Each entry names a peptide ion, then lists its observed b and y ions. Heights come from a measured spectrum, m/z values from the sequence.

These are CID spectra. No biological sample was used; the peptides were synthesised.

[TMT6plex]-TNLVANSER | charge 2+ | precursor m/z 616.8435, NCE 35
(175.119,10) [y1]
(288.640,7) [y5^2]
(304.162,6) [y2]
(331.218,19) [b1]
(338.175,4) [y6^2]
(391.194,7) [y3]
(445.261,31) [b2]
(451.738,1) [y8^2]
(505.237,9) [y4]
(558.345,76) [b3]
(576.274,35) [y5]
(657.413,100) [b4]
(675.342,37) [y6]
(728.450,61) [b5]
(788.426,22) [y7]
(842.493,40) [b6]
(902.469,50) [y8]
(929.525,18) [b7]
(1058.568,64) [b8]

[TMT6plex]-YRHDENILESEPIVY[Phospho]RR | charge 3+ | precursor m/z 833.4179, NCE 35
(401.214,2) [b4^2]
(442.231,1) [y6^2]
(522.757,1) [b6^2]
(579.299,1) [b7^2]
(635.841,2) [b8^2]
(700.362,3) [b9^2]
(743.878,2) [b10^2]
(784.895,4) [y12^2]
(786.402,3) [y5]
(801.421,100) [b4]
(808.399,5) [b11^2]
(883.455,5) [y6]

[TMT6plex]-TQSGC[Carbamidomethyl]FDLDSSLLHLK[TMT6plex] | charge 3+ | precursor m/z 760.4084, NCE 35
(313.713,20) [y3^2]
(331.218,6) [b1]
(370.255,6) [y4^2]
(376.276,77) [y1]
(426.797,4) [y5^2]
(459.276,13) [b2]
(470.313,3) [y6^2]
(489.360,82) [y2]
(513.829,24) [y7^2]
(546.308,11) [b3]
(571.343,7) [y8^2]
(603.330,11) [b4]
(626.419,100) [y3]
(685.398,8) [y10^2]
(739.503,79) [y4]
(763.361,12) [b5]
(838.948,5) [y12^2]
(852.587,9) [y5]
(867.458,4) [y13^2]
(895.933,62) [b14^2]
(910.429,20) [b6]
(910.974,13) [y14^2]
(939.619,9) [y6]
(952.475,38) [b15^2]
(975.004,3) [y15^2]
(1025.456,52) [b7]
(1026.651,31) [y7]
(1138.540,11) [b8]
(1141.678,5) [y8]
(1253.567,21) [b9]
(1254.762,14) [y9]
(1340.599,4) [b10]
(1427.631,4) [b11]
(1540.715,7) [b12]
(1653.799,17) [b13]